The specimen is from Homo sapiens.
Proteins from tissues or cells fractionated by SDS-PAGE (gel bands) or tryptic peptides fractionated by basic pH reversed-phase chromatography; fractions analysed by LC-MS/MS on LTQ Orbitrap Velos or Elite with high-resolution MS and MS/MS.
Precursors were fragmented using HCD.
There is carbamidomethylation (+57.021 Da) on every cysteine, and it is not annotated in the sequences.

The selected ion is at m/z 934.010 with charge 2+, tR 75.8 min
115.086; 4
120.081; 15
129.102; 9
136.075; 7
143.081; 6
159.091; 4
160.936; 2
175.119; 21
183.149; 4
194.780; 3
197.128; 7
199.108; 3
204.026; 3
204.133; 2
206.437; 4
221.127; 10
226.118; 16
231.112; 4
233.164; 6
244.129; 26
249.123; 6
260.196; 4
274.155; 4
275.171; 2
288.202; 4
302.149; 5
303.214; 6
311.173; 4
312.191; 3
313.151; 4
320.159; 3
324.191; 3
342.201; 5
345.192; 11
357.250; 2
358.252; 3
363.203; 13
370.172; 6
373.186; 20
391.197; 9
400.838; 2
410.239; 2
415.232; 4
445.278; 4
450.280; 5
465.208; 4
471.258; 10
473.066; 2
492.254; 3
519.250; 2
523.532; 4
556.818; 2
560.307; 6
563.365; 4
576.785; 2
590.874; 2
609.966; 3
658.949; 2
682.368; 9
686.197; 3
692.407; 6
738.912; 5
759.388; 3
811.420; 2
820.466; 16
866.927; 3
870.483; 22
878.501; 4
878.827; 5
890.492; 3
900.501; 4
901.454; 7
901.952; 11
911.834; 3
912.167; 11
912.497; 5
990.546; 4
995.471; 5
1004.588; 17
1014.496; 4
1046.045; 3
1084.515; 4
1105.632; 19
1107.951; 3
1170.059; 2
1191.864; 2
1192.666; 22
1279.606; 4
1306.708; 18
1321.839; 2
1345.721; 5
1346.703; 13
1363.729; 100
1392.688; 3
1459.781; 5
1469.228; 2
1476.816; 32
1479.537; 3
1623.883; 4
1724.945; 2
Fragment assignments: y1 +R = 175.119, y2 +K = 303.214, y3 +F = 450.280, y4 +L = 563.365, y5 +E = 692.407, y6 +Q = 820.466, y8 +AI = 1004.588, y9 +T = 1105.632, y10 +S = 1192.666, y11 +N = 1306.708, y12 +G = 1363.729, y12 2+ = 682.368, y13 +I = 1476.816, y13 2+ = 738.912, y14 +F = 1623.883, b1 +(carb)-V = 143.081, b2 +T = 244.129, b3 +F = 391.197, y12-H2O = 1345.721, y12-NH3 = 1346.703, y13-NH3 = 1459.781, b2-H2O = 226.118, b3-H2O = 373.186, a1 = 115.086, a3 = 363.203, int. TF-CO = 221.127, int. TF-H2O = 231.112, int. TF = 249.123, Imm-F = 120.081
Best hit: (carb)-VTFIGNSTAIQELFKR (prob. 99%)
Molecular formula: C84H135N23O25; Monoisotopic mass: 1865.9999 Da; Intensity explained: 59%; Backbone bonds with an ion: 14 of 15; Protein's organism: Homo sapiens; Residues whose order the peaks leave open: A9-I10